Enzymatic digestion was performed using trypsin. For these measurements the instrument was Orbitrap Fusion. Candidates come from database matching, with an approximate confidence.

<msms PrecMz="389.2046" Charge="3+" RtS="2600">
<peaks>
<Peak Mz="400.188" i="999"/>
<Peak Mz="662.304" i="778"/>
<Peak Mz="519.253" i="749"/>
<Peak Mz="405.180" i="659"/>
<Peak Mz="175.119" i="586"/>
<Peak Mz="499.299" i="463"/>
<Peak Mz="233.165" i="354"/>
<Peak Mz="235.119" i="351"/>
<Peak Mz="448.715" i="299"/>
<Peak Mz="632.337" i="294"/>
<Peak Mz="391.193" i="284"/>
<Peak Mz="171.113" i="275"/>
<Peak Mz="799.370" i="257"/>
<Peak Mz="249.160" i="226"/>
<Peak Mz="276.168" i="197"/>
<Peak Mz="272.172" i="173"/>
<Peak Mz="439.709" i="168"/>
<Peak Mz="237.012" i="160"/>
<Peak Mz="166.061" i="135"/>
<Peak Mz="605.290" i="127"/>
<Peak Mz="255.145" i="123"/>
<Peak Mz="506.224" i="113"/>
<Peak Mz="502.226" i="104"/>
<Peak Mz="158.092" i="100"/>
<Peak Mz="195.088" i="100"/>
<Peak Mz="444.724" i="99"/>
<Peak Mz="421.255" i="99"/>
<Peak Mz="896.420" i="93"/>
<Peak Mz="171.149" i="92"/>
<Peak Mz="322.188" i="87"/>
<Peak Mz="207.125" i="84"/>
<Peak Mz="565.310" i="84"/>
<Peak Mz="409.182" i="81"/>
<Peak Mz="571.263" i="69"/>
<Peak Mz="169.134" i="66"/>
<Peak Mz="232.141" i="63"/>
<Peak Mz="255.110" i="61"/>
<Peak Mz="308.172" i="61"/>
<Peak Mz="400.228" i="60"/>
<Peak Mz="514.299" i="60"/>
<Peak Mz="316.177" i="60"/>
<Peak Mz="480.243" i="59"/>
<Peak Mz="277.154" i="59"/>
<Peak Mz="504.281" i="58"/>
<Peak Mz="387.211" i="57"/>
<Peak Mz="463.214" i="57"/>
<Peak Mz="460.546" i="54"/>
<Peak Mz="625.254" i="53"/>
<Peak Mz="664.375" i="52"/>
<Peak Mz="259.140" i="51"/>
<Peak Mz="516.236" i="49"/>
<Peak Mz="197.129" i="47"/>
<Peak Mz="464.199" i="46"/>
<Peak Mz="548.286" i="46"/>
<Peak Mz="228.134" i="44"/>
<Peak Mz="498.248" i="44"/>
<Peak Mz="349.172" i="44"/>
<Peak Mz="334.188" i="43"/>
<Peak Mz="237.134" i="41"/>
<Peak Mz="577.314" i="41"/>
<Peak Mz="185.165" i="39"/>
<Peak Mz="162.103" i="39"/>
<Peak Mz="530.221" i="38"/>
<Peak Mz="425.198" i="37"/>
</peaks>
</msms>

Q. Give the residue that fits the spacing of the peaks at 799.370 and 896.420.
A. Taking the difference yields 97.050, in agreement with proline (P), residue mass 97.053.

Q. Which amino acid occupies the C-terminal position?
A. Residue: arginine (R).

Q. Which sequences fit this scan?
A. AVVPHGVDTDR, probability 0.98

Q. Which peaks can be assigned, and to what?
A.
- y1-NH3, 158.092
- b2, 171.113
- y1, 175.119
- internal-VPH, 334.188
- y3, 391.193
- y7++, 400.188
- internal-HGVD, 409.182
- y8-H2O++, 439.709
- y8++, 448.715
- y9++, 498.248
- y4, 506.224
- y5, 605.290
- y7, 799.370
- y8, 896.420

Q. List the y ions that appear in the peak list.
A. y1, y3, y4, y5, y7, y8 and y9.

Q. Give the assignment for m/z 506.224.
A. It is y4 at m/z 506.224: the last 4 residues (DTDR), charge 1+.

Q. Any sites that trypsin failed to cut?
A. It has none.